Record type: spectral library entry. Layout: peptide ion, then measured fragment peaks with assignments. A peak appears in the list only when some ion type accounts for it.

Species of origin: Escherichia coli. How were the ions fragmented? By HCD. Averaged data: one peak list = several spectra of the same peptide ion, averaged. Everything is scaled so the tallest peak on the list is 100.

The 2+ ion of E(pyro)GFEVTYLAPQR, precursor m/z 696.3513
101.072 8 immonium Q
102.056 27 immonium E
120.081 81 immonium F
136.076 16 immonium Y
157.134 7 int(LA-CO)
173.129 4 int(VT-CO)
175.120 23 y1
183.113 10 int(VT-H2O)
185.129 8 int(LA)
201.124 17 int(VT)
226.120 13 int(PQ)
229.119 6 int(EV)
277.119 46 int(FE)
288.136 22 a3
316.130 27 b3
376.188 7 int(FEV)
383.205 16 y3-NH3
400.231 73 y3
417.178 10 a4
445.173 55 b4
454.242 5 y4-NH3
471.269 68 y4
516.247 7 a5
544.241 12 b5
584.354 43 y5
627.279 47 b6-H2O
645.289 18 b6
747.418 48 y6
790.342 11 b7-H2O
848.465 100 y7
947.534 18 y8
Chance of being right: 99%